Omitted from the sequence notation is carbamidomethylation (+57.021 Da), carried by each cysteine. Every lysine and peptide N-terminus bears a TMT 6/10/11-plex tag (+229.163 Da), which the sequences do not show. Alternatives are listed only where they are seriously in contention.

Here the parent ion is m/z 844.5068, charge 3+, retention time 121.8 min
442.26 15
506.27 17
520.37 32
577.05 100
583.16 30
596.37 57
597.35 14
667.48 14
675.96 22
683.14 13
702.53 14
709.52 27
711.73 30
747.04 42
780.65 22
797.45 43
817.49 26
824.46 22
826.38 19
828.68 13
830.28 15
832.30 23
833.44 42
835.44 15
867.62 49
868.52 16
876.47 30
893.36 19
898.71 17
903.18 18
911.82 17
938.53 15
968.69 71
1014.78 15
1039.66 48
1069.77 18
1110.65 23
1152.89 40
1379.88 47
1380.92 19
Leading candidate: KVPGAQLPTAATASALPGLGPR
Conf.: 0.99
Could also be: -
Modifications: only the fixed ones
Molecular formula: C108[13C]8H197N29[15N]2O31
From protein: Oxysterol-binding protein-related protein 7 (OSBPL7, Q9BZF2)
Residues: 160-181
Observed mass: 2530.499 Da
What each peak is: b7 2+ = 577.05, b16 2+ = 968.69, y6 = 596.37, y9 = 867.62, y11 or b6 = 1039.66, y15 = 1379.88, b12 2+ = 797.45, y16 2+ or b11 2+ = 747.04, b13 2+ = 833.44, b7 = 1152.89, y11 2+ or b6 2+ = 520.37, b14 2+ = 876.47, b10 2+ = 711.73, y7 = 709.52, y12 = 1110.65, y8 = 780.65, b9 2+ = 675.96, y15 isotope = 1380.92, b15-H2O 2+ = 903.18, b5 = 911.82, y9 isotope = 868.52, y10 = 938.53, y4 = 442.26, y6 isotope = 597.35

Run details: Sample organism: Homo sapiens. Proteolysis was carried out with trypsin. Instrument used: Orbitrap Fusion. Fragmentation used: CID. Fragments were measured at unit resolution, so match them within 0.5 m/z.